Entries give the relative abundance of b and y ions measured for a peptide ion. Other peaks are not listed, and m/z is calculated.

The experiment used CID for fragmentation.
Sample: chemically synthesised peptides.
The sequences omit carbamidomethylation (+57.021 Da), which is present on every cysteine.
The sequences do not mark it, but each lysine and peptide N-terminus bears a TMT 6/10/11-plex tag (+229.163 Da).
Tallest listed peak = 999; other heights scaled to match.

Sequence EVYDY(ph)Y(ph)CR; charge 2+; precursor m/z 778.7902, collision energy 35
335.150		20 (y2)
359.213		400 (b1)
458.281		509 (b2)
578.179		40 (y3)
599.687		10 (y7++)
621.345		200 (b3)
736.371		999 (b4)
821.209		789 (y4)
936.236		180 (y5)
979.401		140 (b5)
1099.299		619 (y6)
1198.368		260 (y7)
1222.431		90 (b6)
1382.461		140 (b7)

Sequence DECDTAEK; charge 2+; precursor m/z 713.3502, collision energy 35
339.205		40 (y4++)
345.197		150 (b1)
376.276		290 (y1)
396.719		20 (y5++)
474.240		130 (b2)
476.734		40 (y6++)
505.318		150 (y2)
541.255		40 (y7++)
576.355		220 (y3)
634.270		190 (b3)
677.403		999 (y4)
749.297		729 (b4)
792.430		140 (y5)
850.345		50 (b5)
921.382		60 (b6)
952.461		170 (y6)
1050.425		290 (b7)
1081.503		110 (y7)

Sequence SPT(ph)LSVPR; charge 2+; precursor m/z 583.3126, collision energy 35
175.119		80 (y1)
272.172		679 (y2)
317.202		240 (b1)
371.240		509 (y3)
376.689		200 (y6++)
414.255		40 (b2)
425.215		30 (y7++)
458.272		959 (y4)
571.356		999 (y5)
595.269		80 (b3)
708.353		100 (b4)
752.370		70 (y6)
795.385		260 (b5)
849.423		100 (y7)
894.453		260 (b6)
991.506		30 (b7)

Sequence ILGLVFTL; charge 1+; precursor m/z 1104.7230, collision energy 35
343.254		60 (b1)
456.338		140 (b2)
513.360		280 (b3)
626.444		619 (b4)
725.512		999 (b5)
762.476		30 (y7)
872.581		729 (b6)
973.628		739 (b7)

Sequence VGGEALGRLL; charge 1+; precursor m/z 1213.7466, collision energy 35
386.260		30 (b2)
443.282		50 (b3)
458.309		30 (y4)
571.393		60 (y5)
572.324		360 (b4)
642.430		759 (y6)
643.361		430 (b5)
756.445		400 (b6)
771.472		40 (y7)
813.467		230 (b7)
828.494		70 (y8)
885.515		130 (y9)
969.568		999 (b8)
1082.652		500 (b9)

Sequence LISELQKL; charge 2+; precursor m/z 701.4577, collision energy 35
343.254		689 (b1)
456.338		460 (b2)
489.360		290 (y2)
543.370		170 (b3)
617.418		290 (y3)
635.910		939 (b7++)
672.413		569 (b4)
730.502		470 (y4)
785.497		290 (b5)
859.545		190 (y5)
913.556		300 (b6)
946.577		999 (y6)
1059.661		829 (y7)